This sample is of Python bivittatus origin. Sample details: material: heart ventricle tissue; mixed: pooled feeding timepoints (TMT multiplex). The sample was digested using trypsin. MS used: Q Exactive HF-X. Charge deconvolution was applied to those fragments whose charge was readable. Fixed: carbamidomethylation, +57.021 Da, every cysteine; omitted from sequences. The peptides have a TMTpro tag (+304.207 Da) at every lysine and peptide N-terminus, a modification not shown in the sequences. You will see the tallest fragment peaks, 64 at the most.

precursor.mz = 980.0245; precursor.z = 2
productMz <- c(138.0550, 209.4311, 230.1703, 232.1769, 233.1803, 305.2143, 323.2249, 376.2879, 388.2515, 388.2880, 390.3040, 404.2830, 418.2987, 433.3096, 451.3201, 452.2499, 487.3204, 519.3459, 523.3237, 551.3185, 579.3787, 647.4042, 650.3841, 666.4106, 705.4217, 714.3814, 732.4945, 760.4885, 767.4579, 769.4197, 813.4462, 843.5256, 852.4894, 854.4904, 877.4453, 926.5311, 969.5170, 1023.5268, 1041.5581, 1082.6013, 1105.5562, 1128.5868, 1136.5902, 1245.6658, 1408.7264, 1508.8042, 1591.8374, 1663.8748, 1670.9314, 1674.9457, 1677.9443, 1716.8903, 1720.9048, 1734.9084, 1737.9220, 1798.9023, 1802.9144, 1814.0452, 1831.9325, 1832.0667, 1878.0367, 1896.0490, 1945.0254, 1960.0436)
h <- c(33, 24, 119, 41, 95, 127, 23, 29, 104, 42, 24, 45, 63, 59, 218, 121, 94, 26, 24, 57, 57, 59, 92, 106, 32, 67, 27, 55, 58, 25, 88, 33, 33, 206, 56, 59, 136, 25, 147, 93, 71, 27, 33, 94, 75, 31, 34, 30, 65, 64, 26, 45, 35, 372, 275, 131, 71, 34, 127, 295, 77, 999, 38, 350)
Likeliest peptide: M(ox)VYYLDSTSQK
Confidence: 99%
Chemical formula: C75[13C]14H141N15[15N]4O27S
Calculated monoisotopic mass: 1958.0316 Da
Matched intensity: 34%
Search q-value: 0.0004
Protein match: N-alpha-acetyltransferase 15, NatA auxiliary subunit (NAA15, A0A9F2QY55)
Residues: 770-780
Stretches of unproven order: none
Ions assigned: 451.32 (y1); 579.38 (y2); 666.41 (y3); 767.46 (y4); 854.49 (y5); 969.52 (y6); 1082.60 (y7); 1245.67 (y8); 1408.73 (y9); 452.25 (b1); 551.32 (b2); 714.38 (b3); 877.45 (b4); 1105.56 (b6); 433.31 (y1-H2O); 487.32 (b2-CH4SO); 650.38 (b3-CH4SO); 813.45 (b4-CH4SO); 926.53 (b5-CH4SO); 1041.56 (b6-CH4SO); 1128.59 (b7-CH4SO); 523.32 (a2); 305.21 (intact tag)